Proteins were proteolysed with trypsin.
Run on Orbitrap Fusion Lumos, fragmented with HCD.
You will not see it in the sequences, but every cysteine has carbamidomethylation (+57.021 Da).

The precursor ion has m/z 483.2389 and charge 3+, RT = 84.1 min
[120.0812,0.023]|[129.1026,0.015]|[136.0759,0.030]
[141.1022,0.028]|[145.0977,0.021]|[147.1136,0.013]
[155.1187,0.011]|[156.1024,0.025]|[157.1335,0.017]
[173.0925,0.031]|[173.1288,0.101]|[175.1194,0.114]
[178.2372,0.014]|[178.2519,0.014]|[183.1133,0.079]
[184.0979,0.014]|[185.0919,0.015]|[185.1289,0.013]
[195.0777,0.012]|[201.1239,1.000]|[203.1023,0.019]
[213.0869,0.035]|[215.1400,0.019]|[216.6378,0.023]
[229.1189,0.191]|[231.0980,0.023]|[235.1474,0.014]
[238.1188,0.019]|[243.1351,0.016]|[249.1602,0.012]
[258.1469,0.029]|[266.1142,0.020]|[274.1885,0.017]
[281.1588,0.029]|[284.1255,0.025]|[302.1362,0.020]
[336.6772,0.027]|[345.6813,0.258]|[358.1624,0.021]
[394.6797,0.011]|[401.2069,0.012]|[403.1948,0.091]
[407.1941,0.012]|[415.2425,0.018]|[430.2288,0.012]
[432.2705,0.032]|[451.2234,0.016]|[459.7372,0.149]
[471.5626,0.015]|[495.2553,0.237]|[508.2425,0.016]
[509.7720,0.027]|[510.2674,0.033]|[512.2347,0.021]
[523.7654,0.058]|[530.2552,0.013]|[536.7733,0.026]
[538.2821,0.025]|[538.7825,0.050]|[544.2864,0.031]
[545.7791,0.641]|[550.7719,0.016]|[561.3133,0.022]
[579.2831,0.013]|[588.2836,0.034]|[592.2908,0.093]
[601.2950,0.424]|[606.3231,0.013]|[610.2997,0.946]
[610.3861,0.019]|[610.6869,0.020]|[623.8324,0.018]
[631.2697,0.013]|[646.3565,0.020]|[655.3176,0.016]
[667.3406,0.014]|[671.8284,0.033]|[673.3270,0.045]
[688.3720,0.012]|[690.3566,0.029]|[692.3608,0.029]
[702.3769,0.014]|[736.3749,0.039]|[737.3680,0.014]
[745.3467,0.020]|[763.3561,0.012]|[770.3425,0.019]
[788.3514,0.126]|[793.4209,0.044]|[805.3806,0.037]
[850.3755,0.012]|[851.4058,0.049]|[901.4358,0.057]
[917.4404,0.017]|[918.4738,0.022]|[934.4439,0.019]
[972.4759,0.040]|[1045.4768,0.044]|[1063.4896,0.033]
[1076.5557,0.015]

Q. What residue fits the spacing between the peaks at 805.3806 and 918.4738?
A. The peaks are 113.0932 apart, matching leucine or isoleucine (L/I) with residue mass 113.0841.

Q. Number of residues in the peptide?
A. It contains 12 residues.

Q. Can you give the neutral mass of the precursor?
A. That works out to 1446.695 Da: (m/z − 1.00728) × 3.

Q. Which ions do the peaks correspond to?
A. a2 = 201.1239, y10 2+ = 610.2997, y9 2+ = 545.7791, y10-H2O 2+ = 601.2950, y5 2+ = 345.6813, y8 2+ = 495.2553, b2 = 229.1189, y7 2+ = 459.7372, y6-NH3 = 788.3514, y1 = 175.1194, y6 2+ = 403.1948, y7-NH3 = 901.4358, y5-NH3 = 673.3270, y8-NH3 = 972.4759, y6 = 805.3806, internal ET-H2O = 213.0869, y3 = 432.2705, internal TA = 173.0925, y4-NH3 = 544.2864, y5 = 690.3566, y4 2+ = 281.1588, y5-H2O 2+ = 336.6772, y9-H2O 2+ = 536.7733, internal ETA-H2O = 284.1255, internal ET = 231.0980, y3 2+ = 216.6378, y4 = 561.3133, y7 = 918.4738, internal TA-CO = 145.0977, b3 = 358.1624, b5-H2O = 512.2347, internal ETA = 302.1362, internal LE-CO = 215.1400, internal ET-CO = 203.1023, y3-NH3 = 415.2425, internal AL-CO = 157.1335, internal LE = 243.1351, y7-NH3 2+ = 451.2234, internal AL = 185.1289, internal TALD = 401.2069, y6-NH3 2+ = 394.6797

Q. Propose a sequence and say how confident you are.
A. DLETALDEETRR [firm]

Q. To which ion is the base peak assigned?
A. The signal at m/z 201.1239 is annotated a2: the first 2 residues (DL), charge 1+, minus CO.

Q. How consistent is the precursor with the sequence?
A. That is an error of -0.1 ppm, since the calculated m/z is 483.2390.

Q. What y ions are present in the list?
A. y1, y3, y4, y5, y6, y7, y8, y9 and y10.

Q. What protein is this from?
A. Paramyosin (unc-15, P10567), residues 749 to 760.